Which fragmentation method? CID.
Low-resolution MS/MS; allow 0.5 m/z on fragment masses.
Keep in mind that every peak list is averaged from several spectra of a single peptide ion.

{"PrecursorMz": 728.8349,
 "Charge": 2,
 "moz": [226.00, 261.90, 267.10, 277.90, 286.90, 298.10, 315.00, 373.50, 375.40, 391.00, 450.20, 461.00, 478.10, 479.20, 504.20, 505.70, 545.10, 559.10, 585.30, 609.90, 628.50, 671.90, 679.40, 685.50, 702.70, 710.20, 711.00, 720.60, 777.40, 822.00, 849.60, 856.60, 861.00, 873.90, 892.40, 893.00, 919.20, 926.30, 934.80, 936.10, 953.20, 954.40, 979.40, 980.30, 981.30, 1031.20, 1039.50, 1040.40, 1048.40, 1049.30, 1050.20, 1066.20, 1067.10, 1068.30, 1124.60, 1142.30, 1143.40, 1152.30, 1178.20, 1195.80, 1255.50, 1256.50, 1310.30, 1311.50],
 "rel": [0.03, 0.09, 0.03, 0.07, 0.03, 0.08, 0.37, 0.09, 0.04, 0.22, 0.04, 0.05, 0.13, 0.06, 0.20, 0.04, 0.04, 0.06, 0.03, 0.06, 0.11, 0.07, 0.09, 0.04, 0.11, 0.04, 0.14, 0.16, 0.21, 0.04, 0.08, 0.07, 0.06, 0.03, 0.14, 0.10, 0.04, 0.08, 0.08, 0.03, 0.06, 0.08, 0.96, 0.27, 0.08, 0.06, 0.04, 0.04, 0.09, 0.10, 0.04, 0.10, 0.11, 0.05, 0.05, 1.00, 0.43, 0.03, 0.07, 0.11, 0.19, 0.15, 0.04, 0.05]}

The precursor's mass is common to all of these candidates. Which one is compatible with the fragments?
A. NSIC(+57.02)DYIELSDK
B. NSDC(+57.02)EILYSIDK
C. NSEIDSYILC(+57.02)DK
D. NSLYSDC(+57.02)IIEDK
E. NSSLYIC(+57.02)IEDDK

Selected: D, NSLYSDC(+57.02)IIEDK.

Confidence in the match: 99%
Interpreted peaks:
m/z 1142.30: y9
m/z 979.40: y8
m/z 1143.40: y9+i
m/z 315.00: b3
m/z 980.30: y8+i
m/z 391.00: y3
m/z 777.40: y6
m/z 504.20: y4
m/z 1255.50: y10
m/z 720.60: precursor-NH3^2
m/z 1256.50: y10+i
m/z 892.40: y7
m/z 478.10: b4
m/z 628.50: y10^2
m/z 1066.20: b9
m/z 1049.30: b9-NH3
m/z 261.90: y2
m/z 1048.40: b9-H2O
m/z 298.10: b3-NH3
m/z 671.90: y11^2
m/z 953.20: b8
m/z 461.00: b4-NH3
m/z 1050.20: b9-NH3+i
m/z 450.20: a4
m/z 1310.30: b11